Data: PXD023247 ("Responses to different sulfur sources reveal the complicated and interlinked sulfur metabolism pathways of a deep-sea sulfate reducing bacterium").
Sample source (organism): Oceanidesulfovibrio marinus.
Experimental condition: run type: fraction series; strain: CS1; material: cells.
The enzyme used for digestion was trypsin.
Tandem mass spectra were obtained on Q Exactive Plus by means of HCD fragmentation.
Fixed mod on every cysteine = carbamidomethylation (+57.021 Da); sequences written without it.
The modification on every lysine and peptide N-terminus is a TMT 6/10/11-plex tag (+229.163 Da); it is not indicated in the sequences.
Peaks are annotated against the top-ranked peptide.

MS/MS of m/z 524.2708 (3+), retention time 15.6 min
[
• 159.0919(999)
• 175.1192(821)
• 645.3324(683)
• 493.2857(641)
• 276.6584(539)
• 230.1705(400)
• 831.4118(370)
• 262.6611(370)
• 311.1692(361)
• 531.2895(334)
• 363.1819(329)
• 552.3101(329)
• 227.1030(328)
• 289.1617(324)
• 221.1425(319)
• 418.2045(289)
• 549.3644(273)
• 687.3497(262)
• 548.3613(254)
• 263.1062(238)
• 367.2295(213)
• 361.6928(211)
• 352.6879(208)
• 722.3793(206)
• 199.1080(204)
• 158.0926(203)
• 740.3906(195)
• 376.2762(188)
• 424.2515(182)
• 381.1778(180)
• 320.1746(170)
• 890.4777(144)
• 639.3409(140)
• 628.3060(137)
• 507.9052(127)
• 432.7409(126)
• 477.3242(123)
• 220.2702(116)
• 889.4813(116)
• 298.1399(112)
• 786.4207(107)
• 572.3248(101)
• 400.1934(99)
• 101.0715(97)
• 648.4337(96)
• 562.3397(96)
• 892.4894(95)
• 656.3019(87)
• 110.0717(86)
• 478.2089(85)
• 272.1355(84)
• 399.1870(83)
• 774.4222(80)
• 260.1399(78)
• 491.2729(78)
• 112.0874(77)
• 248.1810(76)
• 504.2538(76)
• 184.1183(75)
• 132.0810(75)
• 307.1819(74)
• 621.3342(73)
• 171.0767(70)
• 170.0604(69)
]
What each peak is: y1+ = 175.1192 | y2+ = 289.1617 | y3+ = 418.2045 | y4+ = 531.2895 | y5+ = 645.3324 | y6+ = 831.4118 | b1+ = 367.2295 | b1++ = 184.1183 | b2+ = 424.2515 | b3+ = 552.3101 | b3++ = 276.6584 | b4+ = 639.3409 | b4++ = 320.1746 | b5+ = 740.3906 | y1-NH3+ = 158.0926 | y2-NH3+ = 272.1355 | y3-H2O+ = 400.1934 | y5-NH3+ = 628.3060 | b4-H2O+ = 621.3342 | b4-H2O++ = 311.1692 | b5-H2O+ = 722.3793 | b5-H2O++ = 361.6928 | immonium Q = 101.0715 | immonium H = 110.0717 | immonium R-NH3 = 112.0874 | immonium W = 159.0919 | tag ion = 230.1705
Ranking:
1. HGQSTWNLENR - secure, 99%
PTMs: only the fixed ones
Calculated mass: 1569.7851 Da
Precursor error: +3.5 ppm
Explained intensity: 56%
Bond coverage: 10 of 10
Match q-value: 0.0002
From protein: 2,3-bisphosphoglycerate-dependent phosphoglycerate mutase (gpmA, A0A6P1Z9N9)
Precursor neutral mass: 1569.791 Da
Order not shown by the fragments: none
Probably co-isolated: INDDMGR [z=2] - y3+ = 363.1819 | y4+ = 478.2089 | b3+ = 572.3248 | b4+ = 687.3497